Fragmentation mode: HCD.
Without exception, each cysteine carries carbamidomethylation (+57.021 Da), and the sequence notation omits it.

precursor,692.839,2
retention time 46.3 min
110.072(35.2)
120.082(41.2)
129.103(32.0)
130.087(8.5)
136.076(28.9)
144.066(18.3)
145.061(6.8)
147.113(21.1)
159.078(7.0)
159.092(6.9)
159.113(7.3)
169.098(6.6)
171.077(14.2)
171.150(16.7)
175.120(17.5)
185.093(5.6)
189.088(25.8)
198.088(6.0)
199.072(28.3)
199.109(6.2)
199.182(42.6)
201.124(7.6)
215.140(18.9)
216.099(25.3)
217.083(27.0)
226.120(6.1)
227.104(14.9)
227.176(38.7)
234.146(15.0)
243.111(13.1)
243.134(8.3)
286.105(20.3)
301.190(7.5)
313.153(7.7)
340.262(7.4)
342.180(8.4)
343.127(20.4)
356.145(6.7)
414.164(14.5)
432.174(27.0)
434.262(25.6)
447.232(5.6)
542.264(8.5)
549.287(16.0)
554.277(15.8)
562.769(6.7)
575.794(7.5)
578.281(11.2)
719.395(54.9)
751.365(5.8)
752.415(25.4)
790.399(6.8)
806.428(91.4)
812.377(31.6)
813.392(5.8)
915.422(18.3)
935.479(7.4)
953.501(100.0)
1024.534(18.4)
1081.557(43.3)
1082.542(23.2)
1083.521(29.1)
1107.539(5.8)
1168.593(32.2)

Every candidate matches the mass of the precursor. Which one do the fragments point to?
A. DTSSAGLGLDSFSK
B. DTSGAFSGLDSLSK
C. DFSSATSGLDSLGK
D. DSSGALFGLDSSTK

DTSGAFSGLDSLSK (B). Counting the matched b and y ions gives 5 for A, 12 for B, 1 for C and 1 for D.

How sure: 0.99
Ions assigned: y1 147.113; y2 234.146; y4 434.262; y5 549.287; y7 719.395; y8 806.428; y9 953.501; y10 1024.534; y11 1081.557; y12 1168.593; b2 217.083; b5 432.174; y1-H2O 129.103; y1-NH3 130.087; y9-H2O 935.479; y12-H2O^2 575.794; b2-H2O 199.072; b3-H2O 286.105; b4-H2O 343.127; b5-H2O 414.164; a2 189.088; int(SG) 145.061; int(SGA-H2O) 198.088; int(SL) 201.124; int(SGA) 216.099; imm(F) 120.082